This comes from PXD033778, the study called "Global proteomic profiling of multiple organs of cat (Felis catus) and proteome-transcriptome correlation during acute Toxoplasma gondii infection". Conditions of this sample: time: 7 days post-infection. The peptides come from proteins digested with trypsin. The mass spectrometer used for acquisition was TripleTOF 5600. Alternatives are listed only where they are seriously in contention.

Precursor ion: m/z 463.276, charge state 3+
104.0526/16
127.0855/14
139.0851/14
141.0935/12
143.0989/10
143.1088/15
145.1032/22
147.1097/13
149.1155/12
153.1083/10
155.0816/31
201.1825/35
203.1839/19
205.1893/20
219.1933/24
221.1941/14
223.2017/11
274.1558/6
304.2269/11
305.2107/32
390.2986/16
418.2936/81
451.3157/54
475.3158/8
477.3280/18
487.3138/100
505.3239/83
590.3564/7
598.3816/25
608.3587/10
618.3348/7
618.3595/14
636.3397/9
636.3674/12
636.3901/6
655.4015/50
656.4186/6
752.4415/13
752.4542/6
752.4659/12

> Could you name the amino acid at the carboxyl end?
Lysine, i.e. K.

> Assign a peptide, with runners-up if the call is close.
1. [+304.2054]-ISMPGFK[+304.2054] (prob. 99%)

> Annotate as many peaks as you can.
immonium M 104.0526
int. PG-CO 127.0855
int. PG 155.0816
tag ion 305.2107
a1 390.2986
b1 418.2936
y1 451.3157
a2 477.3280
b2-H2O 487.3138
b2 505.3239
y2 598.3816
b3-H2O 618.3595
b3 636.3674
y3 655.4015
y4 752.4659

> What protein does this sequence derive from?
AHNAK nucleoprotein (AHNAK, A0ABI8ARF9), residues 1311 to 1317.

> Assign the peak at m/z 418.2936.
The m/z 418.2936 peak is b1, meaning the first residue (I), charge 1+.